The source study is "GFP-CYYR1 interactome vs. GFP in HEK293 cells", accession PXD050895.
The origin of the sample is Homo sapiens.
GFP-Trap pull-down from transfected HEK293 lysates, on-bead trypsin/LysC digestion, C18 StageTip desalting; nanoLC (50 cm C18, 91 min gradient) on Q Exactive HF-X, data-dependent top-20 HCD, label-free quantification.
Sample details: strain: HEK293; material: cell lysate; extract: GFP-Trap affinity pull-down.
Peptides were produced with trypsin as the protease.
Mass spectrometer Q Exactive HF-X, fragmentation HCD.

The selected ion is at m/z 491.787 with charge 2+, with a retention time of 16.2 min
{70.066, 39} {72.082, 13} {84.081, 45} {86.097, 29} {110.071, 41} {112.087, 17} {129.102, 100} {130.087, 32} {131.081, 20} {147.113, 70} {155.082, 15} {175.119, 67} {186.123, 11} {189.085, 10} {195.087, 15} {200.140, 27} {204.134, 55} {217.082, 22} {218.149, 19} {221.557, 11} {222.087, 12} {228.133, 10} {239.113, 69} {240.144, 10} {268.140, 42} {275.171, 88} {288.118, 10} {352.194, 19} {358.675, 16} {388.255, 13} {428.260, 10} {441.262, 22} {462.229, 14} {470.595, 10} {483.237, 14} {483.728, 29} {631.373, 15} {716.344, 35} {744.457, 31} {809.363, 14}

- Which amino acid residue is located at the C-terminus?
  That is lysine (K).

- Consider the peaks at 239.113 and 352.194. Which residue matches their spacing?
  The distance between the peaks is 113.081, which fits the residue mass of leucine or isoleucine (L/I), 113.084.

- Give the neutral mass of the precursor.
  981.559 Da. Working: subtract the proton mass 1.00728 from the m/z, then multiply by 2.

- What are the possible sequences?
  THIKDVAAK (firm, 99%)

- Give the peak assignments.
  72.082 -> Imm-V, 84.081 -> Imm-K-NH3, 86.097 -> Imm-L/I, 110.071 -> Imm-H, 129.102 -> y1-H2O, 130.087 -> y1-NH3, 147.113 -> y1, 200.140 -> y2-H2O, 218.149 -> y2, 239.113 -> b2, 352.194 -> b3, 388.255 -> y4, 441.262 -> y8 2+, 631.373 -> y6, 744.457 -> y7

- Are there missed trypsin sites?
  The missed-cleavage count is 1, with no cut after K4.

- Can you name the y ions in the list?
  y1, y2, y4, y6, y7 and y8.